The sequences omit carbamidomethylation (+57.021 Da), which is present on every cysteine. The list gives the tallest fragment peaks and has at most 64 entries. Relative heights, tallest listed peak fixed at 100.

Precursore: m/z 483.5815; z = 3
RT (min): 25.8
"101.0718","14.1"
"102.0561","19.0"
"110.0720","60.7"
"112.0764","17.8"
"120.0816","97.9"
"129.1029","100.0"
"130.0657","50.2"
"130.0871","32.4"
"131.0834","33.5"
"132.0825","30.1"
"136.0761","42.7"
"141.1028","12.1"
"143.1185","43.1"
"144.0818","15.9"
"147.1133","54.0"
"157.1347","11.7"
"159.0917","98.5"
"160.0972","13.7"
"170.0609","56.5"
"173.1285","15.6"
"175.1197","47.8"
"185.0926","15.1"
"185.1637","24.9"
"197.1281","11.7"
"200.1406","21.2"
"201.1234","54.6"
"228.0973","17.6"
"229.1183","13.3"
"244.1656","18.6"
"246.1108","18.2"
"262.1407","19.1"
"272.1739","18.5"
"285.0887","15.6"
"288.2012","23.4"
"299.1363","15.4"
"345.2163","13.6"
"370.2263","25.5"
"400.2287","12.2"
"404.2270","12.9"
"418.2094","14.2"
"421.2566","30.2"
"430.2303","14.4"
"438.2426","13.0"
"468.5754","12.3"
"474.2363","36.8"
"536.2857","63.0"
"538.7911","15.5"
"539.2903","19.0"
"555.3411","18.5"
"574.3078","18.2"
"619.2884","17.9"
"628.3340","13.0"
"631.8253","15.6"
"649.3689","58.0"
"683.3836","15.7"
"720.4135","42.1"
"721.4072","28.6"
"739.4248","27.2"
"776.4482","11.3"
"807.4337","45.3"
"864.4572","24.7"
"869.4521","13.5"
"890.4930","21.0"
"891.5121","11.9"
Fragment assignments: y1 at 147.1133 | y7 at 776.4482 | y8 at 890.4930 | y9 2+ at 538.7911 | y10 2+ at 574.3078 | y11 2+ at 631.8253 | y1-H2O at 129.1029 | y1-NH3 at 130.0871 | Imm-E at 102.0561 | Imm-W at 159.0917 | Imm-W 13C at 160.0972 | y9 2+ 13C at 539.2903
Sequence: WDAWNELK(me)GTSK [outside chance, 25%]; alternatively WDAWNE(me)LKGTSK [outside chance, 10%]
The doubt is over which residue is modified.

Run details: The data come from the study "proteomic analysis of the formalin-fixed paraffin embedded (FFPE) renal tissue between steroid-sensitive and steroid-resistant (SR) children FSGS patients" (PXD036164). Sample organism: Homo sapiens. Experimental condition: material: kidney biopsy, formalin-fixed paraffin-embedded; clinical group: focal segmental glomerulosclerosis (children). Protease for the digest: trypsin. MS2 spectra: HCD, acquired on Q Exactive HF.